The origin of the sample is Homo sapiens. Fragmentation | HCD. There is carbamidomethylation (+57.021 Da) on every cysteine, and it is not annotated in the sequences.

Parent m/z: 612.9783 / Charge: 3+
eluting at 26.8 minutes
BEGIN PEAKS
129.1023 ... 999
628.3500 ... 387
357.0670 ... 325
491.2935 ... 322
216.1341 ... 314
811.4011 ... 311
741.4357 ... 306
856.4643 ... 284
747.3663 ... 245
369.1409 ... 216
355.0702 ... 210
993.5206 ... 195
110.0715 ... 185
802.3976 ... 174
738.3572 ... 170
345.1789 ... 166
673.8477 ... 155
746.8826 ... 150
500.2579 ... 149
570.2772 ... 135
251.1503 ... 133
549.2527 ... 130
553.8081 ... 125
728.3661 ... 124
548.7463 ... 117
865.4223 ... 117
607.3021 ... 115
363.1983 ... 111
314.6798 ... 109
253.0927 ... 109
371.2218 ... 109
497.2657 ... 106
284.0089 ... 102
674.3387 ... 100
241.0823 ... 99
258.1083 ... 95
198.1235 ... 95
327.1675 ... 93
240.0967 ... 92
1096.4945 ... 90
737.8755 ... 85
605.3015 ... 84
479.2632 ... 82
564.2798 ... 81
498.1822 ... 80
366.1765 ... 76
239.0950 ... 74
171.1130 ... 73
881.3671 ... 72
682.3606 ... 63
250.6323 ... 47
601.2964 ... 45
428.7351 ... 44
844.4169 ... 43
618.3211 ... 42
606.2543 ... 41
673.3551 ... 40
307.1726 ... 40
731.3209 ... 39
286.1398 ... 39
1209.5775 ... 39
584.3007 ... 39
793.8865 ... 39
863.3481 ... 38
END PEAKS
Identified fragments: no ion series assigned
Suggested sequence: no confident match
Precursor neutral mass: 1835.913 Da